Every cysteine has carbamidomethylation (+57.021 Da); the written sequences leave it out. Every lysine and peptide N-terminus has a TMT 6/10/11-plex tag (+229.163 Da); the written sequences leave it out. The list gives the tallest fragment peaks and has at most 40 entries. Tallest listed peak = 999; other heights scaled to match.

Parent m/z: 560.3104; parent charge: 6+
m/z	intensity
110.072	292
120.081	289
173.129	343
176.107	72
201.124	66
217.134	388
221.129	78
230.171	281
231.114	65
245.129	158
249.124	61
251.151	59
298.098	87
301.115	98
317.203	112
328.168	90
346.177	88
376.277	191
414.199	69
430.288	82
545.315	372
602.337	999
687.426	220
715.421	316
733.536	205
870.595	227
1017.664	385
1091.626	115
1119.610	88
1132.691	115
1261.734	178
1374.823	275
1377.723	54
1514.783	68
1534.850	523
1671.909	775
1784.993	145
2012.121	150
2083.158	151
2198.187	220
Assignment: SLDGIPFTVDAGGLIHCIEDFHKK
Est. probability: 0.99
PTMs: only the fixed ones
Calculated mass: 3355.8207 Da
Precursor mass error: -0.6 ppm
Intensity explained: 95%
From protein: Lipoma-preferred partner (LPP, Q93052)
Order not shown by the fragments: P6-V9, G12-L14
Marked peaks:
110.072	292	H immonium
120.081	289	F immonium
173.129	343	internal TV-CO
176.107	72	none
201.124	66	internal TV
217.134	388	internal PF-CO
221.129	78	internal FT-CO
230.171	281	whole tag
231.114	65	internal FT-H2O
245.129	158	internal PF
249.124	61	internal FT
251.151	59	internal IH
298.098	87	internal HC
301.115	98	internal DAGG
317.203	112	b1
328.168	90	internal PFT-H2O
346.177	88	internal PFT
376.277	191	y1
414.199	69	none
430.288	82	b2
545.315	372	b3
602.337	999	b4
687.426	220	a5
715.421	316	b5
733.536	205	y2
870.595	227	y3
1017.664	385	y4
1091.626	115	none
1119.610	88	none
1132.691	115	y5
1261.734	178	y6
1374.823	275	y7
1377.723	54	none
1514.783	68	none
1534.850	523	y8
1671.909	775	y9
1784.993	145	y10
2012.121	150	y13
2083.158	151	y14
2198.187	220	y15

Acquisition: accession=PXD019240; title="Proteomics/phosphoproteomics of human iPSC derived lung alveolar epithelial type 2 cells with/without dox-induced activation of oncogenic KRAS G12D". Source organism: Homo sapiens. Sample conditions: strain: iPSC line with NKX2-1 GFP and SFTPC tdTomato reporters; material: iPSC-derived alveolar epithelial type 2 cells; genotype: doxycycline-inducible KRAS G12D in AAVS1; extract: whole proteome; tmt mix: doxycycline vs vehicle. Digested with trypsin. The instrument in this experiment was Q Exactive HF-X. The software merged each recognised isotope cluster into one peak at charge 1.